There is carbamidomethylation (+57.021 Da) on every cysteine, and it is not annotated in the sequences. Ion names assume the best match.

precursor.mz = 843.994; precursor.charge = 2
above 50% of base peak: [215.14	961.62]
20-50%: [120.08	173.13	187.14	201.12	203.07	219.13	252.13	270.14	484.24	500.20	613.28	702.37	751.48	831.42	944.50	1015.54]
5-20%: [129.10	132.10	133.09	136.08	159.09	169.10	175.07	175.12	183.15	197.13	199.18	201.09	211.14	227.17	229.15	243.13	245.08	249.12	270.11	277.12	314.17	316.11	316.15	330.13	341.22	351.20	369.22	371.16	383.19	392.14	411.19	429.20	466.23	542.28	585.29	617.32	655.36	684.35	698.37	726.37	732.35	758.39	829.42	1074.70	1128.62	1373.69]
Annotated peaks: 175.12 y1 +R; 751.48 y7; 961.62 y9 +PL; 1074.70 y10 +I; 211.14 b2 +LP; 484.24 b5 +SGE; 613.28 b6 +E; 726.37 b7 +I; 466.23 b5-H2O; 1015.54 b10-H2O; 183.15 a2; 585.29 a6; 698.37 a7; 316.11 int. GEE; 371.16 int. PSGE; 500.20 int. PSGEE
Peptide: LPSGEEIPLPPIVLGR
Probability: 0.90
Mods: none
Calculated mass: 1685.9716 Da
Explained intensity: 30%
Backbone bonds with an ion: 6 of 15
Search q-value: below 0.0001
Source protein: Cytosolic non-specific dipeptidase isoform X1 (cndp2, A0AC58HXJ6)
Location: 69-84
Protein's organism: Danio rerio
Measured neutral mass: 1685.973 Da
Further peaks fit a co-eluting peptide: ELADELALVDVVEDR/2 at m/z 843.43, with 243.13 b2; 314.17 b3; 429.20 b4; 617.32 y5; 732.35 y6; 831.42 y7; 1128.62 y10

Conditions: The sample originates from Danio rerio. Conditions of this sample: material: whole larvae; time: 6 days post fertilization. Cleavage enzyme: trypsin. MS/MS acquired on Q Exactive.